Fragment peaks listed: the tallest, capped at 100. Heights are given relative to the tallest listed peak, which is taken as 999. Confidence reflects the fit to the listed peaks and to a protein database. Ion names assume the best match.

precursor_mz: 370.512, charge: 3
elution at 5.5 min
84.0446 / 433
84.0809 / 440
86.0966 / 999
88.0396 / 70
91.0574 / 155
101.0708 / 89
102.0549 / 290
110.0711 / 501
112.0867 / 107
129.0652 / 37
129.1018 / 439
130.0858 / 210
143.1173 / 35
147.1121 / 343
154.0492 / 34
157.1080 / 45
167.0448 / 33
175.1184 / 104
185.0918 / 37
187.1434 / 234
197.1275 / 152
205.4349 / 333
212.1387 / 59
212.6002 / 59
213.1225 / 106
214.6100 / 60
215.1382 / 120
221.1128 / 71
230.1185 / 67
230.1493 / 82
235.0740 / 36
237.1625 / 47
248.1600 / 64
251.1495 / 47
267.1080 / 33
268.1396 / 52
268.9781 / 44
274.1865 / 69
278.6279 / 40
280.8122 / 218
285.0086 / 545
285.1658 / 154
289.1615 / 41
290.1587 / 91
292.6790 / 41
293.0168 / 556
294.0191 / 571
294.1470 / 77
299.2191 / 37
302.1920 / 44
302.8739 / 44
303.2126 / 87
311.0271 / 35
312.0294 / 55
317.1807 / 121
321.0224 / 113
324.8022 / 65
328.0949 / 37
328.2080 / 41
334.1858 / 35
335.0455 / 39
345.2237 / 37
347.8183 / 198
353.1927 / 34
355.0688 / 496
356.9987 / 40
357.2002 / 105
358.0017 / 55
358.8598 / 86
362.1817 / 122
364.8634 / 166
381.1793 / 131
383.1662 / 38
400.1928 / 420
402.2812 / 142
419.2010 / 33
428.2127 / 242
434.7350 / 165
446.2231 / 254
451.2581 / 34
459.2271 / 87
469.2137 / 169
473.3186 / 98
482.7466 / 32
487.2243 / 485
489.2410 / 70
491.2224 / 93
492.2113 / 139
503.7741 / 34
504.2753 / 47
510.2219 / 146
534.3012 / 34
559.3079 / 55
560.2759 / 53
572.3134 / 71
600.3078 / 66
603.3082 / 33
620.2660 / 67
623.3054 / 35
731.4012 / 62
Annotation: 147.1121 (y1); 294.1470 (y2); 381.1793 (y3); 510.2219 (y4); 623.3054 (y5); 285.1658 (b2); 400.1928 (b3); 487.2243 (b4); 600.3078 (b5); 129.1018 (y1-H2O); 130.0858 (y1-NH3); 230.1493 (y2-CH4SO); 317.1807 (y3-CH4SO); 446.2231 (y4-CH4SO); 492.2113 (y4-H2O); 559.3079 (y5-CH4SO); 268.1396 (b2-NH3); 383.1662 (b3-NH3); 469.2137 (b4-H2O); 459.2271 (a4); 572.3134 (a5); 84.0446 (E-H2O immonium); 84.0809 (K-NH3 immonium); 86.0966 (L/I immonium); 88.0396 (D immonium); 101.0708 (Q immonium); 102.0549 (E immonium); 112.0867 (R-NH3 immonium)
Best candidate: RQDSLESM(ox)K
How sure: confident, 99%
Mods: oxidation on M8 | Chemical formula: C43H76N14O18S | Theoretical neutral mass: 1108.5183 Da | Explained intensity: 43% | Source protein: Desmoplakin (Dsp, E9Q557) | Position in protein: 920-928 | Species: Mus musculus | Observed mass: 1108.514 Da

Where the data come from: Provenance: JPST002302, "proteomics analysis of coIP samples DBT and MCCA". Taxon: Mus musculus. Recorded for this sample: genotype: wild type; treatment: anti-MCCA antibody pull-down. Proteins were subjected to digestion with trypsin. The measurements used Q Exactive as the mass spectrometer and HCD for fragmentation.